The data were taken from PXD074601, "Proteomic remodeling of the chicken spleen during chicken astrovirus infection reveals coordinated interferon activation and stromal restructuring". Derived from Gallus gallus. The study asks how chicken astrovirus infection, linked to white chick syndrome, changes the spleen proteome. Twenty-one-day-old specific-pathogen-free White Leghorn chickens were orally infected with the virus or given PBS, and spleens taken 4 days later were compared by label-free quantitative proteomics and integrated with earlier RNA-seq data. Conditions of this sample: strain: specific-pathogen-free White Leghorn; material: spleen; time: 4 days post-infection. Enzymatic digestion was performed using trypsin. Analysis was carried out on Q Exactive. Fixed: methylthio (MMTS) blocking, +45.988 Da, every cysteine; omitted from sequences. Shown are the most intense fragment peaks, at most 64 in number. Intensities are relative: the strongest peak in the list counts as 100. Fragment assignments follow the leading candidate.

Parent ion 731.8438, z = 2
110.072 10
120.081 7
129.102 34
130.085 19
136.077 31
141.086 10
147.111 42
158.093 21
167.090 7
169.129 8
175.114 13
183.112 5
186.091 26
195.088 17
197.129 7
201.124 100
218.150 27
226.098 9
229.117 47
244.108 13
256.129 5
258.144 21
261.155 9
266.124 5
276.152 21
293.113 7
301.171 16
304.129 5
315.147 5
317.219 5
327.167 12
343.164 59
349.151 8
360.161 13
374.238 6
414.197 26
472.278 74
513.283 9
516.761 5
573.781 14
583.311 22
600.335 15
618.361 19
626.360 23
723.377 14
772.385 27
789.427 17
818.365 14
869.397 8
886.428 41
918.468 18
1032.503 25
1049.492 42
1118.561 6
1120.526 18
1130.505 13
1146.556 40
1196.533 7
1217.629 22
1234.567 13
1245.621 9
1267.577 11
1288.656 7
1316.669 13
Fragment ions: y1 147.111; y2 276.152; y4 472.278; y5 600.335; y7 772.385; y8 886.428; y9 1049.492; y10 1120.526; y11 1234.567; b2 229.117; b3 343.164; b4 414.197; y1-H2O 129.102; y1-NH3 130.085; y2-H2O 258.144; y5-NH3 583.311; y8-NH3 869.397; a2 201.124; internal PV 197.129; internal NAY 349.151; imm. Y 136.077
Peptide matches:
  DINAYNGDQPVEK: secure, 99%
Modifications: none
Calculated mass: 1461.6736 Da
Bond coverage: 9 of 12
Species: Gallus gallus
Another precursor seems to contribute: RLNEIYENNVAK, charge 2, m/z 731.89; its peaks: y2 218.150; y3 317.219; b5 626.360; b6 789.427; b7 918.468; b9 1146.556; b10 1245.621